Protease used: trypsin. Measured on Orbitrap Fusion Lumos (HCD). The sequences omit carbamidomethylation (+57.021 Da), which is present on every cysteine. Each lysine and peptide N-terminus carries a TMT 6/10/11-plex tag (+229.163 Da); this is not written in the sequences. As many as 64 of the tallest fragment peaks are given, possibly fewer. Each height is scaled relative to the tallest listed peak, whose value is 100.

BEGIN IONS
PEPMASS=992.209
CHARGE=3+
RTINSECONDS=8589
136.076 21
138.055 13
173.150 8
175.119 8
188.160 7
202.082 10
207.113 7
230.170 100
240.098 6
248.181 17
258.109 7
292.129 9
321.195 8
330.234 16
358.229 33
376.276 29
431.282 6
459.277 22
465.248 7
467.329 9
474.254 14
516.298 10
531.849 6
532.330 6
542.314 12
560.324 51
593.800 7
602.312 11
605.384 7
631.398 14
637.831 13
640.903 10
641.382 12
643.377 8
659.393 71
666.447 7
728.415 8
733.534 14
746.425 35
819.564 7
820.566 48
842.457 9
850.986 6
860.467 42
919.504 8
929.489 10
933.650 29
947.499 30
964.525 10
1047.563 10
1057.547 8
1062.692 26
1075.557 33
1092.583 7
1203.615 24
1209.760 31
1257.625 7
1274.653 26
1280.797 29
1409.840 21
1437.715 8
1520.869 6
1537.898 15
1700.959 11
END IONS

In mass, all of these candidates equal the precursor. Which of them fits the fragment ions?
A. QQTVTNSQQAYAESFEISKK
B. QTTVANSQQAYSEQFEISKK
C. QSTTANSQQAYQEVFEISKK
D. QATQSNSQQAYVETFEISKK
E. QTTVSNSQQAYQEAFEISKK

E. A count of matched b and y ions gives 10 for A, 13 for B, 10 for C, 10 for D and 26 for E.

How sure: 99%
Annotated peaks: y1 (376.28); y2 (733.53); y3 (820.57); y4 (933.65); y4^2 (467.33); y5 (1062.69); y5^2 (531.85); y6 (1209.76); y6^2 (605.38); y7 (1280.80); y7^2 (640.90); y8 (1409.84); y9 (1537.90); y10 (1700.96); y10^2 (850.99); b1 (358.23); b2 (459.28); b3 (560.32); b4 (659.39); b5 (746.43); b6 (860.47); b7 (947.50); b8 (1075.56); b9 (1203.62); b10 (1274.65); b11 (1437.72); y9-NH3 (1520.87); b3-H2O (542.31); b4-H2O (641.38); b5-H2O (728.42); b6-H2O (842.46); b7-H2O (929.49); b8-H2O (1057.55); b10-NH3 (1257.63); a1 (330.23); a2 (431.28); a3 (532.33); a4 (631.40); a7 (919.50); a8 (1047.56); int(SN) (202.08); int(QE-H2O) (240.10); int(QE) (258.11); int(YQ) (292.13); Imm-Y (136.08); tag ion (230.17)